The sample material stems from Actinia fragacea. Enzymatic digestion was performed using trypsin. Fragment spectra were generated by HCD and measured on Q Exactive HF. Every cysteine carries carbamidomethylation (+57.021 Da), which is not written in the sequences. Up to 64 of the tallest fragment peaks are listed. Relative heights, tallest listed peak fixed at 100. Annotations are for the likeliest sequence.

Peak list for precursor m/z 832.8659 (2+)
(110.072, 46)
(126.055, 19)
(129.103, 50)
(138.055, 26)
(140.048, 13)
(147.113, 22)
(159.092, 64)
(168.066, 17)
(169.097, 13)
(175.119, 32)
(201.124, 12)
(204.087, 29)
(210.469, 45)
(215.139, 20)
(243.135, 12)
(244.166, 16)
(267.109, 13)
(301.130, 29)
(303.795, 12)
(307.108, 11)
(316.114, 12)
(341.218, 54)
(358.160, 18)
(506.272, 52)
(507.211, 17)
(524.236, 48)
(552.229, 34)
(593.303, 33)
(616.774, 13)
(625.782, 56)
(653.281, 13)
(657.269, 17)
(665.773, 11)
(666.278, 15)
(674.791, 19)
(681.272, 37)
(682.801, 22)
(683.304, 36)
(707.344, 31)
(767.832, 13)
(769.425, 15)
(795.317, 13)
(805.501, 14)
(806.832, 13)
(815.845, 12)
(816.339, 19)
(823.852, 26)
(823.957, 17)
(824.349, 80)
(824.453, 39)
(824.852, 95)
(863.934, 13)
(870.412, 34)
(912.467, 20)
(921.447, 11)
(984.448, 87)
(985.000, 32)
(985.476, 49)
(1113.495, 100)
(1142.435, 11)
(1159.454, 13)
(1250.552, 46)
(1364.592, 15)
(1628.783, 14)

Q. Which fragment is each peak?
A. {"y1 +R": 175.119, "y4 +PFS": 506.272, "y5 +S": 593.303, "y6 +N": 707.344, "y7 +Y": 870.412, "y8 +N": 984.448, "y9 +E": 1113.495, "y10 +H": 1250.552, "y10 2+": 625.782, "y11 +N": 1364.592, "y11 2+": 682.801, "b3 +GGW": 301.130, "b5 +NH": 552.229, "b6 +E": 681.272, "b7 +N": 795.317, "b10 +YNS": 1159.454, "y10-H2O 2+": 616.774, "b10-NH3": 1142.435, "a5": 524.236, "a6": 653.281, "p-H2O 2+": 823.852, "p-NH3 2+": 824.349, "int(HE)": 267.109, "imm(H)": 110.072, "imm(W)": 159.092, "y11 2+ isotope": 683.304, "p-NH3 2+ isotope": 824.852}

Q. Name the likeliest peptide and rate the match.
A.
* GGWNHENYNSPFSR 0.99

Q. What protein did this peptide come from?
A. Acidic mammalian chitinase-like (LOC116307680, A0A6P8J1N3, Actinia tenebrosa), residues 95 to 108.

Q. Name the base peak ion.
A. The identity of the m/z 1113.495 peak is y9: the last 9 residues (ENYNSPFSR), charge 1+.

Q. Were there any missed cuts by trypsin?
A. None were missed.

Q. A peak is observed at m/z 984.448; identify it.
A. At m/z 984.448 the ion is y8, which denotes the last 8 residues (NYNSPFSR), charge 1+.